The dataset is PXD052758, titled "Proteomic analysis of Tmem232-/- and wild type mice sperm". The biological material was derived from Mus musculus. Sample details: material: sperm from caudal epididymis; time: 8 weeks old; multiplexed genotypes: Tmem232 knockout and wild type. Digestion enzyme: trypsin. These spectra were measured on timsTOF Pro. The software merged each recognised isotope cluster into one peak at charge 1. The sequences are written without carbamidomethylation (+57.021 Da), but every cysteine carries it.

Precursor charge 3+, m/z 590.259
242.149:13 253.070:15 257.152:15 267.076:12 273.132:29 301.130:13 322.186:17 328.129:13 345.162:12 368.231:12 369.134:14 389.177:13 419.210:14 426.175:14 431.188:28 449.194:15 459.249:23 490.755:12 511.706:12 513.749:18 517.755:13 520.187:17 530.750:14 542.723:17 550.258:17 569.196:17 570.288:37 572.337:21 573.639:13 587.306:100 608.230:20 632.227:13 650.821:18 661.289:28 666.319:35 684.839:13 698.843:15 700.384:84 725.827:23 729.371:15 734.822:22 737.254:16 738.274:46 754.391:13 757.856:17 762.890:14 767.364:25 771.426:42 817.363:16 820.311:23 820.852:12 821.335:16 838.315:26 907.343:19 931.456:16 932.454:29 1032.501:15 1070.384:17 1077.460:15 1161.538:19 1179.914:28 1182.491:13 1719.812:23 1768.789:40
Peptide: HYFCETCALQHFR
Chance of being right: 99%
Close rivals: -
PTMs: only the fixed ones; Elemental formula: C78H109N23O21S2; Intensity explained: 43%; Bond coverage: 10 of 12
Peak labels:
242.15,int. LQ
273.13,a2
301.13,b2
322.19,y2
369.13,b5^2
459.25,y3
570.29,y4-NH3
587.31,y4
608.23,b4
661.29,y10^2
700.38,y5
725.83,y11-H2O^2
734.82,y11^2
754.39,y6-NH3
771.43,y6
820.31,b6-H2O
838.32,b6
931.46,y7
1032.50,y8
1161.54,y9
1182.49,b9